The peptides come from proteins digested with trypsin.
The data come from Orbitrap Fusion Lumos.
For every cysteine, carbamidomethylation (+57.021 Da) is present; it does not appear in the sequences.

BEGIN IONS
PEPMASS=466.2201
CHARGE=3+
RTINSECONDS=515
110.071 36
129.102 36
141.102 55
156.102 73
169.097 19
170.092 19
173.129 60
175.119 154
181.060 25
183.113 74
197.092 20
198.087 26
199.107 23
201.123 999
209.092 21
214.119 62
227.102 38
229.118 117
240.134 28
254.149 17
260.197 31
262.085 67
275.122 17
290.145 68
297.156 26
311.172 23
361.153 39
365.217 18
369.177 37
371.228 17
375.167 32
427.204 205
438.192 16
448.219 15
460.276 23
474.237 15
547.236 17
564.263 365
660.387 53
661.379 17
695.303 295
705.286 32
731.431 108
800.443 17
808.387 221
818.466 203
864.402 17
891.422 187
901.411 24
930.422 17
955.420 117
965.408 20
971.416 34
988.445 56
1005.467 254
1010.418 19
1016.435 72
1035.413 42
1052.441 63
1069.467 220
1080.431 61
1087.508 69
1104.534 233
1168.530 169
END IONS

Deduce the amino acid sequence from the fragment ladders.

A neutral mass of 1395.638 Da follows from the precursor at m/z 466.2201 with charge 3+.

y series, reading in from the C-terminus, initial value water plus a proton (19.018):
y1 175.119: +156.101 = R
y2 290.145: +115.026 = D
y3 427.204: +137.059 = H
y4 564.263: +137.059 = H
y5 695.303: +131.040 = M
y6 808.387: +113.084 = L/I
y7 955.420: +147.033 = M(+15.99)
y8 1069.467: +114.047 = N
y9 1168.530: +99.063 = V
MH+ - last y ion: 228.12 = a gap (could be D + L/I, or E + V, in either order)

Reading, N- to C-terminus: [gap 228.12]VNM(ox)LMHHDR (unresolved stretches are given as masses). L stands for leucine or isoleucine, which have the same mass.

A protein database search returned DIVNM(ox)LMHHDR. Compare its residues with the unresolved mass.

The gap of 228.12 is DI, calculated 228.111.
Whole peptide: calculated 1395.639 Da, measured 1395.638.

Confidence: confident, 99%
Annotation:
a2 201.123
y4 564.263
y5 695.303
y8-CH4SO 1005.467
y9-CH4SO 1104.534
y6 808.387
y8 1069.467
y3 427.204
y7-CH4SO 891.422
y9 1168.530
y1 175.119
y7 955.420
b2 229.118
y2 290.145
internal NM(ox) 262.085
y8-NH3 1052.441
internal VN 214.119
internal VNM(ox) 361.153
immonium H 110.071
internal NM(ox)L 375.167
y4-NH3 547.236
internal HH 275.122
internal IVNM(ox) 474.237
Another precursor seems to contribute: ISASLAELK, charge 2, m/z 466.28; its peaks: y2 260.197, y4 460.276, y6 660.387, y7 731.431, y8 818.466